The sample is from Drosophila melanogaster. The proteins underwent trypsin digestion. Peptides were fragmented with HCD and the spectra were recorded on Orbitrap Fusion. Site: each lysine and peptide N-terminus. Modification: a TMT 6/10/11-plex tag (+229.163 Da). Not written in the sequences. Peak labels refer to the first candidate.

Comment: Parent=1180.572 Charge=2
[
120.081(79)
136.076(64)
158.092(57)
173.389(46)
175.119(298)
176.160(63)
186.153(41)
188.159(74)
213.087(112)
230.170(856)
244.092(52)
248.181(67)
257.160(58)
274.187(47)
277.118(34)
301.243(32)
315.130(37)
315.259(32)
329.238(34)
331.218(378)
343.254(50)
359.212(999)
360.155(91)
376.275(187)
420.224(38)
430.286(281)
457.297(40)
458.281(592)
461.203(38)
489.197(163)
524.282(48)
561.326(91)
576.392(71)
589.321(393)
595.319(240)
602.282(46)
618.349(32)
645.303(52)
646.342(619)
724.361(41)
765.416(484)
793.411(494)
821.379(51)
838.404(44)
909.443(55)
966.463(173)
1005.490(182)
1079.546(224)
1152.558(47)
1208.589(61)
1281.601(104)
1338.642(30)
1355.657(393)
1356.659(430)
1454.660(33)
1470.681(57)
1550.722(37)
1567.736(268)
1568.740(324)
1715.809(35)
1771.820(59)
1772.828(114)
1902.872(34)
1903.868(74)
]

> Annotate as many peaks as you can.
175.119,y1
274.187,y2
524.282,y4
595.319,y5
724.361,y6
838.404,y7
909.443,y8
966.463,y9
1079.546,y10
1208.589,y11
1355.657,y12
1470.681,y13
1567.736,y14
1771.820,y16
1902.872,y17
359.212,b1
458.281,b2
589.321,b3
646.342,b4
793.411,b5
1005.490,b7
1152.558,b8
1281.601,b9
158.092,y1-17
257.160,y2-17
420.224,y3-17
821.379,y7-17
1338.642,y12-17
1550.722,y14-17
331.218,a1
430.286,a2
561.326,a3
618.349,a4
765.416,a5
213.087,internal-PD
244.092,internal-NE
277.118,internal-FE
315.130,internal-ANE
360.155,internal-FPD
489.197,internal-PDFE
602.282,internal-PDFEI
120.081,imm(F)
136.076,imm(Y)
230.170,cleaved tag
1356.659,y12 iso1
1568.740,y14 iso1
1772.828,y16 iso1
1903.868,y17 iso1

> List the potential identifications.
EVMGFPDFEIGANEASYVR, probability 99%

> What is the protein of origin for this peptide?
Flavin-containing monooxygenase (Fmo1, Q962N6), residues 69 to 87.

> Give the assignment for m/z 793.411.
Ion b5 is the peak at m/z 793.411: the first 5 residues (EVMGF), charge 1+.

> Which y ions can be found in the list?
y1, y2, y4, y5, y6, y7, y8, y9, y10, y11, y12, y13, y14, y16 and y17.